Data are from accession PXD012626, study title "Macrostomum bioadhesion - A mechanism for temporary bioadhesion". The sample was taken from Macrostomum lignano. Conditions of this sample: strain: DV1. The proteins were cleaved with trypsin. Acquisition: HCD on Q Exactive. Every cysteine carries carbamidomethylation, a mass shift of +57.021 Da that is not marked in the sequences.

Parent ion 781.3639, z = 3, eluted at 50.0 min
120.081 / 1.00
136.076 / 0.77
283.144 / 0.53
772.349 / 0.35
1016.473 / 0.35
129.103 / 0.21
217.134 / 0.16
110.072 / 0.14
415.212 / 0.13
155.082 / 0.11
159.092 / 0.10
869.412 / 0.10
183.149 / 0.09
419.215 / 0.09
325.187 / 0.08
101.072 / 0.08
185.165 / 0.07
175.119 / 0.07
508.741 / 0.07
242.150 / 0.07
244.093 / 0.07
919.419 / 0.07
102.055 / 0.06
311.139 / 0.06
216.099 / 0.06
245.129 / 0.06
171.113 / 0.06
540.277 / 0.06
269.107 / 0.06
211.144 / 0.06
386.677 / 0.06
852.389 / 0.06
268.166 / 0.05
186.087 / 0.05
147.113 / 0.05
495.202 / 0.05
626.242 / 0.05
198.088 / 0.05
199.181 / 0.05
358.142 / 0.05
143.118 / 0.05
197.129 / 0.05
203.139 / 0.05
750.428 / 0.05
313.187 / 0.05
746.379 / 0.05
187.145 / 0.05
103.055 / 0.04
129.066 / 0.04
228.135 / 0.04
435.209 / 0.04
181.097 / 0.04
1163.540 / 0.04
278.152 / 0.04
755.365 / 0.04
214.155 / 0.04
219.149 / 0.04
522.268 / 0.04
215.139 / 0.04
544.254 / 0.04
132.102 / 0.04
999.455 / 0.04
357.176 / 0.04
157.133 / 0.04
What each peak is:
  101.072 Imm-Q
  102.055 Imm-E
  110.072 Imm-H
  120.081 Imm-F
  129.103 y1-H2O
  136.076 Imm-Y
  143.118 int(GL-CO)
  147.113 y1
  155.082 int(PG)
  171.113 int(GL)
  198.088 int(SQ-H2O)
  216.099 int(SQ)
  217.134 int(FP-CO)
  228.135 int(GLG)
  245.129 int(FP)
  268.166 int(PGL)
  269.107 int(HM)
  278.152 y2
  283.144 a2
  311.139 b2
  325.187 int(PGLG)
  358.142 int(PME)
  386.677 y6++
  415.212 y3
  495.202 int(PMEH)
  508.741 y8++
  540.277 int(PGLGSQ)
  544.254 y4
  626.242 int(PMEHM)
  772.349 y6
  919.419 y7
  1016.473 y8
  1163.540 y9
Peptide call: YFPGLGSQSQNFPFPMEHMK [0.90]
PTMs: none
Molecular formula: C108H152N26O29S2
Theoretical neutral mass: 2341.0660 Da
Explained intensity: 75%
Cleavages seen: 9 of 19
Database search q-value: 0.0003